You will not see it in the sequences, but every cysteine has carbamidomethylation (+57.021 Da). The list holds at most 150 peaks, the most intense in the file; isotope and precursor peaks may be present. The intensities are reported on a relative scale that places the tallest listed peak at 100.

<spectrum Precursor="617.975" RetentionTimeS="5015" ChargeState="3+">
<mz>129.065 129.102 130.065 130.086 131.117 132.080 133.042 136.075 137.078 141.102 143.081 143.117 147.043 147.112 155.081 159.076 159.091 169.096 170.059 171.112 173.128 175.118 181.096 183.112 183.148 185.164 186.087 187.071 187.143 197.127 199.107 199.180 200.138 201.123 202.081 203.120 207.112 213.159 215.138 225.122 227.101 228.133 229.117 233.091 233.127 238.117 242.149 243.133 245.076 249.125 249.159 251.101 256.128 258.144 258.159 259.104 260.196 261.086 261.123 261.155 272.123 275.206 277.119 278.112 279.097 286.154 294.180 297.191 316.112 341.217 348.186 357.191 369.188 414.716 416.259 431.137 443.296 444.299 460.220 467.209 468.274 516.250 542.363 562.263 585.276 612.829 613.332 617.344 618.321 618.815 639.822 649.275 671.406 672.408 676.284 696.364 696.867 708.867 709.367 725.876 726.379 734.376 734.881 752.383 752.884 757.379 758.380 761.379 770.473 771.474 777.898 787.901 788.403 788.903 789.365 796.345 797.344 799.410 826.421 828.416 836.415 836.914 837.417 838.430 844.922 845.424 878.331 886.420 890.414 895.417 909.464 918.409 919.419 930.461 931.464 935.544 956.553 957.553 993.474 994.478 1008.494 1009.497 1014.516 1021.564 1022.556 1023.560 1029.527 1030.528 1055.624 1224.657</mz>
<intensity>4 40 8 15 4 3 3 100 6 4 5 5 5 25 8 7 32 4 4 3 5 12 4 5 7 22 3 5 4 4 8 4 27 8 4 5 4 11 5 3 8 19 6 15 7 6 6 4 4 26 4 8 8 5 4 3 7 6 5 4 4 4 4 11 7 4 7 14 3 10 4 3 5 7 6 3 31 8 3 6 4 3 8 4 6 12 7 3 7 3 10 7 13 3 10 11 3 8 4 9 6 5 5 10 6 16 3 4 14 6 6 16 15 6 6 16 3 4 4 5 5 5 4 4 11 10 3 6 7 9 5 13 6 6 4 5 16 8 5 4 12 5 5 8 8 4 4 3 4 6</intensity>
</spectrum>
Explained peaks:
147.112	y1 +K
260.196	y2 +L
708.867	y12^2
752.383	y13^2 +S
787.901	y14^2 +A
844.922	y15^2 +N
278.112	b2 +YN
129.102	y1-H2O
130.086	y1-NH3
286.154	y5-H2O^2
836.415	y15-NH3^2
261.086	b2-NH3
789.365	b7-H2O
136.075	immonium Y
137.078	immonium Y 13C
709.367	y12^2 13C
752.884	y13^2 13C
788.403	y14^2 13C
788.903	y14^2 13C2
836.914	y15-NH3^2 13C
837.417	y15-NH3^2 13C2
845.424	y15^2 13C
Interpretation: YNASSQRVDELEEALK
Estimated probability: 0.90
Not ruled out: YDNSGMQVWVEVPAKK isolated at M+1 0.05
Different peptides fit this precursor.
Cleavages seen: 6 of 15 | Neutral mass: 1850.903 Da | Order not shown by the fragments: S5-A14
Likely also present: GPTFPEPLKEPEDLQR (3+), giving b2 155.081, y1 175.118, b3 256.128, y3 416.259, y6 757.379, y7 886.420, y8 1014.516, y10 1224.657

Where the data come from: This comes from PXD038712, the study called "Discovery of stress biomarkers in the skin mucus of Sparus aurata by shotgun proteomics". Sample origin: Sparus aurata. Conditions of this sample: material: skin mucus; treatment: hypoxia. Proteolysis: trypsin. Instrument | Q Exactive.